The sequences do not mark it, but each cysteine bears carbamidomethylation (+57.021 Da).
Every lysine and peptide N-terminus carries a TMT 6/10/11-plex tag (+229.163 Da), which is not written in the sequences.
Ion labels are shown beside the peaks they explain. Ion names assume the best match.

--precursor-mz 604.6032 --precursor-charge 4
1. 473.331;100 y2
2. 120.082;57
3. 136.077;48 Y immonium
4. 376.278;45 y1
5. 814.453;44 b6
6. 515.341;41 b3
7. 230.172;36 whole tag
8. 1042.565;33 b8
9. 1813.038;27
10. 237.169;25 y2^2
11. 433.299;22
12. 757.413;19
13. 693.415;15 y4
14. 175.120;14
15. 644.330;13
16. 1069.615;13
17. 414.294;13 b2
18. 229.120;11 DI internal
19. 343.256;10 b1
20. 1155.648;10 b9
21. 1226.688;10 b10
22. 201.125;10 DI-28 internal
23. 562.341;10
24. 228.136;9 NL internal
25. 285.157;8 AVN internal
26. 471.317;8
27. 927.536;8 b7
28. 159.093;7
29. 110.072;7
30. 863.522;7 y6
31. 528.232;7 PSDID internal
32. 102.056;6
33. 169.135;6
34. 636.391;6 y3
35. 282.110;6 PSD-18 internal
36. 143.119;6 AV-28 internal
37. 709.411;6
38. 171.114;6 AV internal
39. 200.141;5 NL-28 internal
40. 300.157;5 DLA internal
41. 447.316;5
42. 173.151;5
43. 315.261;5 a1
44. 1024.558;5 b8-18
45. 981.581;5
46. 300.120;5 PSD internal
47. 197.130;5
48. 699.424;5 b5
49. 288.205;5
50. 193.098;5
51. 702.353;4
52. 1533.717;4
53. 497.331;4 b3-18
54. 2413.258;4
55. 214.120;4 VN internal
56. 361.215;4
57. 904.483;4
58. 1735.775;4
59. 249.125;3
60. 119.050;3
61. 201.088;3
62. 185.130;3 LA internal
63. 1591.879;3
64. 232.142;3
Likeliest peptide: IATPSDIDLAVNLGLGYPK
Assignment confidence: secure
Mods: only the fixed ones | Formula: C105[13C]8H185N23[15N]2O32 | Monoisotopic mass: 2414.3827 Da | Mass error: +0.4 ppm | Matched intensity: 66% | Organism: Cupriavidus necator

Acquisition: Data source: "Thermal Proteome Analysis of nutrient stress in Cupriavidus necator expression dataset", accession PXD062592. The sample was sourced from Cupriavidus necator H16. Recorded for this sample: strain: H16; material: cells. Enzyme: trypsin. Note that the instrument was Q Exactive. The software merged each recognised isotope cluster into one peak at charge 1.